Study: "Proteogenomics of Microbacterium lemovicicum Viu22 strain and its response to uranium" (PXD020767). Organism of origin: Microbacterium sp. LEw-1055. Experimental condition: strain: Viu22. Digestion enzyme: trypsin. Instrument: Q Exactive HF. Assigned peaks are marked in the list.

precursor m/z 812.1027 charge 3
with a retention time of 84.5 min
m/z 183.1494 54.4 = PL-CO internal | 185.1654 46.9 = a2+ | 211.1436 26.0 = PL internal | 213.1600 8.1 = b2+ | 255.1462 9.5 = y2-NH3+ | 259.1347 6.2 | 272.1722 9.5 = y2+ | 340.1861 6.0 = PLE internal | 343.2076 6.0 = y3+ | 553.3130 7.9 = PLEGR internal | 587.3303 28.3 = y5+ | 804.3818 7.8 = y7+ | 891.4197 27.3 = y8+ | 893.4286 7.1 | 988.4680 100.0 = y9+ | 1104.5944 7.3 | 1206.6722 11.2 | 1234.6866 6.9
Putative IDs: {"LVPLEGRPPSLSSLPSGC(+57.02)PFAPR": "fairly high"}
Mods: carbamidomethylation on C18
Formula: C109H176N30O31S
Mass error: +1.0 ppm
Matched intensity: 90%
Bonds covered: 7 of 22
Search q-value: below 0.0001
Observed mass: 2433.286 Da